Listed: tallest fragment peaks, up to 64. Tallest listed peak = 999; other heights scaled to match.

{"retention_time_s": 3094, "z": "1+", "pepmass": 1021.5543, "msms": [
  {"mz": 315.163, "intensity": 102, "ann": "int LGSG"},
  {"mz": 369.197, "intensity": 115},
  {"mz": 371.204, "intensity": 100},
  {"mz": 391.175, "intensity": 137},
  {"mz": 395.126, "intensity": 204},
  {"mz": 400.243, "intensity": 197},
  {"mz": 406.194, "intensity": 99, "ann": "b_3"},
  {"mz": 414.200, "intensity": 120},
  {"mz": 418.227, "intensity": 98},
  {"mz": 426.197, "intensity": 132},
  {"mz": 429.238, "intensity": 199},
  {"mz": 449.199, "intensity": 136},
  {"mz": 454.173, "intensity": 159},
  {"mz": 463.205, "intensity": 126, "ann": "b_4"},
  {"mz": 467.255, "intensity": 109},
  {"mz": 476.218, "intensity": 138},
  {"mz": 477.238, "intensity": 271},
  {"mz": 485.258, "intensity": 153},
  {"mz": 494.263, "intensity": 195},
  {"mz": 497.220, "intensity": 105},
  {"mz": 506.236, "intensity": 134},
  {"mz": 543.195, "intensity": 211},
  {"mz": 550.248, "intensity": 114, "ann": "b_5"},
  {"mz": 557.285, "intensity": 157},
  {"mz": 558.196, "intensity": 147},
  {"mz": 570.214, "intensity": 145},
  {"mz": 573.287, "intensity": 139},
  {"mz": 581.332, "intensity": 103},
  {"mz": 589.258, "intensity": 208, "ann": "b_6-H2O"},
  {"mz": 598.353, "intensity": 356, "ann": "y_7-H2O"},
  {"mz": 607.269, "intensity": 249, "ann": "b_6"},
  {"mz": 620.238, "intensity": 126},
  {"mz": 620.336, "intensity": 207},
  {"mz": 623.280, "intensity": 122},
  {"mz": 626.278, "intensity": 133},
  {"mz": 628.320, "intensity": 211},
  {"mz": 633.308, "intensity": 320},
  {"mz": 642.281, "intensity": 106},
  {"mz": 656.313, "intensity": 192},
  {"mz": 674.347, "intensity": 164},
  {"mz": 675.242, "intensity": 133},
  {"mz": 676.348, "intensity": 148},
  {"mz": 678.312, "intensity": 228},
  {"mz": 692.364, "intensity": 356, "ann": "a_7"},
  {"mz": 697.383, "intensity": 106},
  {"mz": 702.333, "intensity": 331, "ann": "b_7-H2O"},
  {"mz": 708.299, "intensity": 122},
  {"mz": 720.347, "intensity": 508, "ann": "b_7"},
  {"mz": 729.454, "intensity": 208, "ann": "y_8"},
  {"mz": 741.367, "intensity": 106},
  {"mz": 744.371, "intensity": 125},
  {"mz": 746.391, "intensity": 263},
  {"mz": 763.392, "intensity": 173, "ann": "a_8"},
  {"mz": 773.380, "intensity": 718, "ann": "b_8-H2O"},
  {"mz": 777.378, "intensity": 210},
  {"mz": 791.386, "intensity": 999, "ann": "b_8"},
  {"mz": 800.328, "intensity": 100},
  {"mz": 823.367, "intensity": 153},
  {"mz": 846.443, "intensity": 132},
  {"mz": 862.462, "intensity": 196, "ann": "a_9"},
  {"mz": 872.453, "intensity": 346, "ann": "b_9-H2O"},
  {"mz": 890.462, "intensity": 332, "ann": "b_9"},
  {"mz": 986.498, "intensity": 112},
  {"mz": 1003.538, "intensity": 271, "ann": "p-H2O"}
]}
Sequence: YELGSGLAVL
Probability correct: 0.99
Other possibilities: none
Formula: C47H76N10O15
Precursor error: -2.1 ppm
Explained intensity: 44%
Bond coverage: 8 of 9
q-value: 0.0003
Protein's organism: Homo sapiens
Neutral mass: 1020.547 Da
Order taken from the database: Y1-E2

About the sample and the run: The sample was prepared from Homo sapiens. Recorded for this sample: material: pleural effusion cells; clinical group: epithelioid malignant pleural mesothelioma; extract: HLA class I peptides (W6/32 immunoprecipitation). Sample preparation did not include digestion with a protease. The measurements were made on Bruker Daltonics timsTOF series.